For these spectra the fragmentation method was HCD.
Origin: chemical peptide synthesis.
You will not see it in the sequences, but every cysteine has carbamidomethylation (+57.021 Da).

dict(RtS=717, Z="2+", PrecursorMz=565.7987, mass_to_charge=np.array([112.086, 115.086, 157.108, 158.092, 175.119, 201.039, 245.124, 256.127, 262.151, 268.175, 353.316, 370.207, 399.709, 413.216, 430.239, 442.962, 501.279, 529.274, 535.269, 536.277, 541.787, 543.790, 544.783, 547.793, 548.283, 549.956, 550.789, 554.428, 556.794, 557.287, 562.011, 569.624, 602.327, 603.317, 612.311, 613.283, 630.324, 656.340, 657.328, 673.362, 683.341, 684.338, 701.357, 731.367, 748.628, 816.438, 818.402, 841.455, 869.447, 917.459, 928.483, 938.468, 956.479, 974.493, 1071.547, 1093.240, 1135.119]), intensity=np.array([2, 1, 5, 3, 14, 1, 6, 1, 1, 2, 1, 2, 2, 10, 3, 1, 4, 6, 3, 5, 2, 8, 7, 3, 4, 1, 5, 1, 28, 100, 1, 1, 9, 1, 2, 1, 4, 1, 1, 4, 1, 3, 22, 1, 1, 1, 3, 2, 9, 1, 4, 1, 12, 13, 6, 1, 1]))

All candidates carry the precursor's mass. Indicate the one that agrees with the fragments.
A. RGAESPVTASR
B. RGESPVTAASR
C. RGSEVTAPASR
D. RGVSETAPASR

Choice D (RGVSETAPASR). b and y ions matched in the spectrum: 7 for A, 7 for B, 13 for C and 15 for D.

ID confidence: almost certain, 99%
Fragment ions:
precursor-NH3^2 557.29
precursor-H2O^2 556.79
b7 701.36
y1 175.12
y10 974.49
b10 956.48
y4-NH3 413.22
y6 602.33
b9 869.45
y2-NH3 245.12
b5 529.27
y1-H2O 157.11
a7 673.36
a10 928.48
y5 501.28
b6 630.32
y4 430.24
y8 818.40
y1-NH3 158.09
b7-NH3 684.34
imm. R-NH3 112.09
b8^2 399.71
a9 841.46
b6-H2O 612.31
y7 731.37
internal PAS 256.13
y9 917.46
b10-H2O 938.47
b7-H2O 683.34
y2 262.15